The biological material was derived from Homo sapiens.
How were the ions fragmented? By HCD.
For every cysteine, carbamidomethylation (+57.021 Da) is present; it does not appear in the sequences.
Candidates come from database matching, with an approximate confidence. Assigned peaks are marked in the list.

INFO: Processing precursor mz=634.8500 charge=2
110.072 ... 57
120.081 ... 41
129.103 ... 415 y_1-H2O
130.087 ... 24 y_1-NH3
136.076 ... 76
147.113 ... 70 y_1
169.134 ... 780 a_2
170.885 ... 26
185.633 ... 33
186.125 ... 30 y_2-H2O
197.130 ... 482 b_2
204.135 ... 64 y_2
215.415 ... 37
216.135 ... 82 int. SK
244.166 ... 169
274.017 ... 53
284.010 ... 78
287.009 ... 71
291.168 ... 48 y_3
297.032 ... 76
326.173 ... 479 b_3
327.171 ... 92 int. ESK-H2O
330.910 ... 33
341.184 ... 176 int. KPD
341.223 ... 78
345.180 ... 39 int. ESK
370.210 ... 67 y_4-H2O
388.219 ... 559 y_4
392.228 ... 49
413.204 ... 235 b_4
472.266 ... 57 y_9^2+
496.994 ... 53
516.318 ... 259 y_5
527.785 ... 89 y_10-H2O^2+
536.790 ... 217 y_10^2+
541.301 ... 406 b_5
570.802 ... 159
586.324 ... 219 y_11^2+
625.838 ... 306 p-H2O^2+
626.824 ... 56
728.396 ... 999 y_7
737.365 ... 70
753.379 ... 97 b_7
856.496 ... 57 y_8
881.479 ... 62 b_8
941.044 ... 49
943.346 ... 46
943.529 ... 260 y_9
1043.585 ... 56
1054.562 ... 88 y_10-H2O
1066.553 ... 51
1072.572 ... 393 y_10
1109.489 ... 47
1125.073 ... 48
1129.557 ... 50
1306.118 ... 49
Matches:
  PVESKPDKPSGK - very high
Chemical formula: C55H93N15O19; Calculated mass: 1267.6772 Da; Intensity explained: 82%; Organism: Homo sapiens; Observed mass: 1267.685 Da; Residues whose order the peaks leave open: P6-D7